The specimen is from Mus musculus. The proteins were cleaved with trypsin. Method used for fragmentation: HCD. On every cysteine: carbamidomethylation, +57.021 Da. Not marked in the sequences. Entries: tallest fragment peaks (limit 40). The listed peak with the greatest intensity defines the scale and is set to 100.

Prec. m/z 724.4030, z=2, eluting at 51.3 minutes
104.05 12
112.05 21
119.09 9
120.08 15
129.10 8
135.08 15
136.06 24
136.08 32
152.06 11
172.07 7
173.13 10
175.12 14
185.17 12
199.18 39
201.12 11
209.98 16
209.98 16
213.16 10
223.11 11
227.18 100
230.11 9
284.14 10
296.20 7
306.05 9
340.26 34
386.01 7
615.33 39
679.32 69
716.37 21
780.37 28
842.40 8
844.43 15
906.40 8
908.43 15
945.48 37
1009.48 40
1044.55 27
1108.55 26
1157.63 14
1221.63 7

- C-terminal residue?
  It is arginine (R).

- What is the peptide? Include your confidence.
  ILIVTQTPPYM(ox)R
Match probability: 99%

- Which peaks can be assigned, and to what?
  - 104.05: imm(M)
- 136.08: imm(Y)
- 173.13: VT-28 internal
- 175.12: y1
- 185.17: IV-28 internal
- 199.18: a2
- 201.12: VT internal
- 213.16: IV internal
- 227.18: b2
- 230.11: TQ internal
- 340.26: b3
- 615.33: y5-64
- 679.32: y5
- 716.37: y6-64
- 780.37: y6
- 844.43: y7-64
- 908.43: y7
- 945.48: y8-64
- 1009.48: y8
- 1044.55: y9-64
- 1108.55: y9
- 1157.63: y10-64
- 1221.63: y10

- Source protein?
  La-related protein 1 (Larp1, Q6ZQ58), residues 620 to 631.

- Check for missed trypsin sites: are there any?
  None present.

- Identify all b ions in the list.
  b2 and b3.